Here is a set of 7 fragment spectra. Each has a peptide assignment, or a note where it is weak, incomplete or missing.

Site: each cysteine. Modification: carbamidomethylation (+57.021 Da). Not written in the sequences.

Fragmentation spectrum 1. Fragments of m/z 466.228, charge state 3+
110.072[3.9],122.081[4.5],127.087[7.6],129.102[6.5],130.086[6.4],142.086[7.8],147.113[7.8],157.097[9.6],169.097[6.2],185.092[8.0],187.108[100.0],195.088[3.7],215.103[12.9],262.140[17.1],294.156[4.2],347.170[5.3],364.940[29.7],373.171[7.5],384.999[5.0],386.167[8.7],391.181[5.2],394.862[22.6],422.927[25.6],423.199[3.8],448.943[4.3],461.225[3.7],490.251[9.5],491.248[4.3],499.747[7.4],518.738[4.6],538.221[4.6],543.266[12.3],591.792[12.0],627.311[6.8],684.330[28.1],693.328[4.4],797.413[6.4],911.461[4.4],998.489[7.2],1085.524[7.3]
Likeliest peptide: DVPSSNIGHVEDK
Match confidence: firm, 99%
Mods: none; Matched intensity: 74%; Cleavages seen: 11 of 12
Peaks accounted for: a2 (187.108) | y6 (684.330) | y11 3+ (394.862) | y2 (262.140) | b2 (215.103) | y10 2+ (543.266) | y11 2+ (591.792) | internal PS-CO (157.097) | y4 (490.251) | internal PSSN (386.167) | internal PS (185.092) | y1 (147.113) | y3-H2O (373.171) | y9 2+ (499.747) | y10 (1085.524) | y9 (998.489) | y5 (627.311) | y1-H2O (129.102) | y7 (797.413) | y1-NH3 (130.086) | y3 (391.181) | y8 (911.461) | internal GHV (294.156) | immonium H (110.072) | internal GHVE (423.199) | internal GH (195.088)

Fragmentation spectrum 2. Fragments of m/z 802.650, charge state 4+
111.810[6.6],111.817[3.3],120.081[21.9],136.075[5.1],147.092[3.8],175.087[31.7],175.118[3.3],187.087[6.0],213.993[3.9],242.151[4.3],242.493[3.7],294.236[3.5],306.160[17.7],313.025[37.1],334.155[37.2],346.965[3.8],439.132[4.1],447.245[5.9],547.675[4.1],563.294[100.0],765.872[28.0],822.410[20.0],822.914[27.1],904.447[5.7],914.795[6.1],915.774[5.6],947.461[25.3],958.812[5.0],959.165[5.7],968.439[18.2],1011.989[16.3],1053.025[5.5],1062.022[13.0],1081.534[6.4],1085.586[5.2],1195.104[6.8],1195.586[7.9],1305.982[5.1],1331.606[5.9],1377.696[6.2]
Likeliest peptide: FWIQ(deam)DKGPIVESYIGFIESYRDPFGSR
Match confidence: tentative, 60%
Other candidates: FWIQDKGPIVESYIGFIESYRDPFGSR selected as M+1 (speculative, 30%)
The extra dalton could be deamidation or an isotope peak.
Peaks accounted for under the best match: y5 (563.294) | b2 (334.155) | y13 2+ (765.872) | y14 2+ 13C (822.914) | y16 2+ (947.461) | immonium F (120.081) | y14 2+ (822.410) | a2 (306.160) | y17 2+ (1011.989) | y21 2+ (1195.104) | b23 3+ (914.795) | b3 (447.245) | immonium Y (136.075) | y25 3+ (958.812) | y1 (175.118)

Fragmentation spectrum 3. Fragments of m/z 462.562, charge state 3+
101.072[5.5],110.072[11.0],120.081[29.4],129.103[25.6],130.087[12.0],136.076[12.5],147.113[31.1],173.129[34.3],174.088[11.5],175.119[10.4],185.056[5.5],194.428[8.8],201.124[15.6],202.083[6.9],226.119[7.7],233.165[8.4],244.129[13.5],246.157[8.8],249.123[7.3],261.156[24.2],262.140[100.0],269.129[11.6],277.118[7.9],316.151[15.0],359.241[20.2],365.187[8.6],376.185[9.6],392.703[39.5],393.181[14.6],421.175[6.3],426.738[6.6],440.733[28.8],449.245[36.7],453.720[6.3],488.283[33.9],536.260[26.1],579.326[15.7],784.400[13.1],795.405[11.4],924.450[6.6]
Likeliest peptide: NSLFEYQKN(deam)NK
Match confidence: good, 90%
Other candidates: NSLFEYQKNN(deam)K (speculative, 5%)
The doubt is over which residue is modified.
Mods: deamidation on N9; Matched intensity: 34%; Cleavages seen: 7 of 10
Peaks accounted for under the best match: y1 (147.113) | immonium F (120.081) | y8 2+ (536.260) | y1-H2O (129.103) | y2 (261.156) | y2-NH3 (244.129) | immonium Y (136.076) | y1-NH3 (130.087) | a2 (174.088) | y6 (795.405) | y3 (376.185) | b2 (202.083) | y7 (924.450) | internal EYQ (421.175) | y7-H2O 2+ (453.720) | b2-NH3 (185.056) | immonium Q (101.072)

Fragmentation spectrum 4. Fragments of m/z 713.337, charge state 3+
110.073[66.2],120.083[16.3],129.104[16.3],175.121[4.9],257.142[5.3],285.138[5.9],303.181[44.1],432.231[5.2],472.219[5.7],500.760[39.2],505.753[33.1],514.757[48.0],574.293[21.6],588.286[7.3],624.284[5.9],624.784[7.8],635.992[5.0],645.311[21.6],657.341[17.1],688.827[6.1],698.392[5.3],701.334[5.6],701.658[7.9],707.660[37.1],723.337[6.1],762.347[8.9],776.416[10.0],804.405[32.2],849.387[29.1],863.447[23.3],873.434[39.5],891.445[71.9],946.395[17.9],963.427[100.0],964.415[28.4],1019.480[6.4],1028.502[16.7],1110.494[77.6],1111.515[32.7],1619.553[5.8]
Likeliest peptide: LRVGSSGFSHFNSSNEEQR
Match confidence: good, 90%
Mods: none; Matched intensity: 46%; Cleavages seen: 8 of 18
Peaks accounted for: y8 (963.427) | y9 (1110.494) | immonium H (110.073) | y2 (303.181) | parent-NH3 3+ (707.660) | y7 (849.387) | y8-NH3 (946.395) | immonium F (120.083) | y6 (762.347) | y10 2+ 13C (624.784) | y10 2+ (624.284) | internal HF (285.138) | internal HF-CO (257.142) | y3 (432.231) | y1 (175.121)

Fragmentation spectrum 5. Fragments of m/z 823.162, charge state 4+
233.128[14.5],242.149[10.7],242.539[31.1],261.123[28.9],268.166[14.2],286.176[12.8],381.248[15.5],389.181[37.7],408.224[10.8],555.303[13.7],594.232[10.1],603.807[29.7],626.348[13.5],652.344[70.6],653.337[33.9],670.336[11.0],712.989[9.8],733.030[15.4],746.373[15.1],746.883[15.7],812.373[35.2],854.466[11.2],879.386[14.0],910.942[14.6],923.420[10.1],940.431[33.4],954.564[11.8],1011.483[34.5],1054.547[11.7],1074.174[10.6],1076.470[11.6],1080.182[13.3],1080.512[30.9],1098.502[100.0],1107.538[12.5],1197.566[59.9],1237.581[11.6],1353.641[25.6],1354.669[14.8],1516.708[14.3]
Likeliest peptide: AITISSALQAGTVWVNCYGVVSAQCPFGGFK selected as M+1
Match confidence: good, 90%
Mods: only the fixed ones; Matched intensity: 51%; Cleavages seen: 10 of 30
Peaks accounted for: y10 (1098.502) | y6 (652.344) | y11 (1197.566) | y7 (812.373) | y9 (1011.483) | y8 (940.431) | y13 (1353.641) | b4-H2O (381.248) | y14 (1516.708) | b3-H2O (268.166) | b7-H2O (626.348) | b3 (286.176) | y4 (408.224) | internal LQ (242.149) | y8-NH3 (923.420)

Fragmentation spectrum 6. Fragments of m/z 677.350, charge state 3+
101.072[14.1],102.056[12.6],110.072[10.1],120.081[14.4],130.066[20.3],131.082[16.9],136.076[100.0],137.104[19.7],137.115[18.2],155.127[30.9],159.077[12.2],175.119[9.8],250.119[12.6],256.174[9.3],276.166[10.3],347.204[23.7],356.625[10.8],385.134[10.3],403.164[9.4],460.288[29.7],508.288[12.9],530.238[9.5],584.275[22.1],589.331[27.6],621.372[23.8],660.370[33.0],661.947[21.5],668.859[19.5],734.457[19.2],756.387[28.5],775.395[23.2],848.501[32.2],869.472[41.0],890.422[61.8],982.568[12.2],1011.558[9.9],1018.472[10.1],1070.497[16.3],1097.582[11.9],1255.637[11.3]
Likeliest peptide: SAIVHLINYQDDAELATR selected as M+1
Match confidence: good, 90%
Mods: none; Matched intensity: 59%; Cleavages seen: 14 of 17
Peaks accounted for: immonium Y (136.076) | y8 (890.422) | y6 (660.370) | b8 (848.501) | y4 (460.288) | y5 (589.331) | b6 (621.372) | y3 (347.204) | y7 (775.395) | b7 (734.457) | a2 (131.082) | immonium Q (101.072) | b5 (508.288) | immonium E (102.056) | b2 (159.077) | y2 (276.166) | y9 (1018.472) | immonium H (110.072) | b9 (1011.558) | y1 (175.119)

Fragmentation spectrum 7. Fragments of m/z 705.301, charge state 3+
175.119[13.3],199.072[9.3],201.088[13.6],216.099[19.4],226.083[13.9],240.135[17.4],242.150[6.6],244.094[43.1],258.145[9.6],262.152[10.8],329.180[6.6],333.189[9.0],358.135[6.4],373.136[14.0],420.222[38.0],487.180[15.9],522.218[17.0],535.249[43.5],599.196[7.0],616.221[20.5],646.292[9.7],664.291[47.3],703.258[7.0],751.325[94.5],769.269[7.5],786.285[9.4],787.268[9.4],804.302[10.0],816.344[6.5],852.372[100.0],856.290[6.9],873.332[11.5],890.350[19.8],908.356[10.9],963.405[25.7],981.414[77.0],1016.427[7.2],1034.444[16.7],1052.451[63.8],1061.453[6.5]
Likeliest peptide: NENEESTSK(carb)AETSEDSASR
Match confidence: good, 90%
Mods: carbamylation on K9; Matched intensity: 84%; Cleavages seen: 16 of 18
Peaks accounted for: y8 (852.372) | y7 (751.325) | y9 (981.414) | y10 (1052.451) | y6 (664.291) | y5 (535.249) | b2 (244.094) | y4 (420.222) | y9-H2O (963.405) | b5 (616.221) | a2 (216.099) | y10-H2O (1034.444) | b4 (487.180) | internal ENE (373.136) | b2-H2O (226.083) | internal AE (201.088) | y1 (175.119) | b8-H2O (873.332) | y2 (262.152) | b7 (804.302) | b7-NH3 (787.268) | b7-H2O (786.285) | y3 (333.189) | b6 (703.258) | b5-NH3 (599.196) | b3 (358.135)

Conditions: The sample comes from Homo sapiens. Enzyme used for proteolysis: trypsin. Fragmentation mode: HCD.